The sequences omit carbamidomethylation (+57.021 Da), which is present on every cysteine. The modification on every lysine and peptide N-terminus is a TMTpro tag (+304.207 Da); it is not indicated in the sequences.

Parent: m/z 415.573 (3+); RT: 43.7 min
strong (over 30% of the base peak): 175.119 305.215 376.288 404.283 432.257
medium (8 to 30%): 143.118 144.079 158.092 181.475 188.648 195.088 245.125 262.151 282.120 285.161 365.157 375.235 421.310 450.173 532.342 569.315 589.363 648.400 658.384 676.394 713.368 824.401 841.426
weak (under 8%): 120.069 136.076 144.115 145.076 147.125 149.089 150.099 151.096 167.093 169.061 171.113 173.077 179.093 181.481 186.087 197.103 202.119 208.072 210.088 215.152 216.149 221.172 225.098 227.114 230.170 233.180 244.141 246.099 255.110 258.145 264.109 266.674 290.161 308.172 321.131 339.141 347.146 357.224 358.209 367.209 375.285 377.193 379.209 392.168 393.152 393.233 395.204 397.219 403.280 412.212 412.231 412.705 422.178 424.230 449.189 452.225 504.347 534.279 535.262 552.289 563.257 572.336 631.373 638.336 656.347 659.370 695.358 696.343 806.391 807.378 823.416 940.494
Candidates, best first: {"VQGSHGLSR": "99%"}
Elemental formula: C46[13C]7H90N16[15N]2O16
Calculated mass: 1243.6958 Da
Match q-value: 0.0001
Species: Mus musculus
Precursor neutral mass: 1243.697 Da
Order not shown by the fragments: none
Marked peaks: [(143.118, "int(GL-CO)"), (158.092, "y1-NH3"), (167.093, "int(HG-CO)"), (171.113, "int(GL)"), (175.119, "y1"), (186.087, "int(QG)"), (195.088, "int(HG)"), (197.103, "int(SH-CO)"), (225.098, "int(SH)"), (244.141, "y2-H2O"), (245.125, "y2-NH3"), (258.145, "int(GLS)"), (262.151, "y2"), (264.109, "int(GSH-H2O)"), (282.120, "int(GSH)"), (285.161, "y5^2"), (305.215, "cleaved tag"), (308.172, "int(HGL)"), (339.141, "int(GSHG)"), (357.224, "y3-H2O"), (358.209, "y3-NH3"), (375.235, "y3"), (376.288, "a1"), (395.204, "int(SHGL)"), (404.283, "b1"), (412.212, "y8-H2O^2"), (412.705, "y8-NH3^2"), (432.257, "y4"), (504.347, "a2"), (532.342, "b2"), (552.289, "y5-NH3"), (569.315, "y5"), (572.336, "b3-NH3"), (589.363, "b3"), (638.336, "y6-H2O"), (648.400, "a4"), (656.347, "y6"), (658.384, "b4-H2O"), (659.370, "b4-NH3"), (676.394, "b4"), (695.358, "y7-H2O"), (696.343, "y7-NH3"), (713.368, "y7"), (823.416, "y8-H2O"), (824.401, "y8-NH3"), (841.426, "y8")]

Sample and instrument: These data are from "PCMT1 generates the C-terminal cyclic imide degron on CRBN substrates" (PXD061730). The study covers Homo sapiens and Mus musculus. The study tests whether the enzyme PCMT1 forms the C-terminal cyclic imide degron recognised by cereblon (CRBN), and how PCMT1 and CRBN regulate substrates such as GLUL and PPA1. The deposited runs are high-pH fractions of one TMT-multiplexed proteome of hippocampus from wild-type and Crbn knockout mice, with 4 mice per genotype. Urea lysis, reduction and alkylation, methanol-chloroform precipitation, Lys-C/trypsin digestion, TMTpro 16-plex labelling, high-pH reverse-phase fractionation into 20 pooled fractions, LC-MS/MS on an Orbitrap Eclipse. Sample conditions: run type: fraction series; material: hippocampus; tmt channels: wild type and Crbn knockout mice (4 each); fraction: 7. Proteins were cut into peptides with trypsin. MS instrument: Orbitrap Eclipse | fragmentation: HCD.